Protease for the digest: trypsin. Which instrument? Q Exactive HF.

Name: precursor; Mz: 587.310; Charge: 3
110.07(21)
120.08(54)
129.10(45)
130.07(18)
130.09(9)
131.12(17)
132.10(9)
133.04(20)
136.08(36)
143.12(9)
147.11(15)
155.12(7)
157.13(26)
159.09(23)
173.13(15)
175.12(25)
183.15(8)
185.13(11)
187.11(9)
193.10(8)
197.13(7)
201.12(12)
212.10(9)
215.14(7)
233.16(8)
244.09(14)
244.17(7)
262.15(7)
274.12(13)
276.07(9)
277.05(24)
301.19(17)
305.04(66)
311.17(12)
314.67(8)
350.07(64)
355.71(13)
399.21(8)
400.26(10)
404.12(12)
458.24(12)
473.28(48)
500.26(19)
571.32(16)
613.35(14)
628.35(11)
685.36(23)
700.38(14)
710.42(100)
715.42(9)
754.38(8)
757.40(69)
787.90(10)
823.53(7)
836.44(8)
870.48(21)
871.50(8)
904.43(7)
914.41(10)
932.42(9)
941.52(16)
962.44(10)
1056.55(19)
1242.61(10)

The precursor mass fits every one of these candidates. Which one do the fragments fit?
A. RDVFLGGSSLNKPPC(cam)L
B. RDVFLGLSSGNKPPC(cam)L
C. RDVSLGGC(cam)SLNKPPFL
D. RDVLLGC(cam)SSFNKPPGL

Best fit: C
Matching the b and y ions to the spectrum gives 1 for A, 1 for B, 10 for C and 1 for D.

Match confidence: 0.99
Annotated peaks: 132.10 y1, 473.28 y4, 301.19 y5 2+, 715.42 y6, 458.24 b4, 571.32 b5, 628.35 b6, 314.67 b6 2+, 685.36 b7, 932.42 b9, 914.41 b9-H2O, 904.43 a9, 120.08 imm. F, 133.04 imm. C(cam)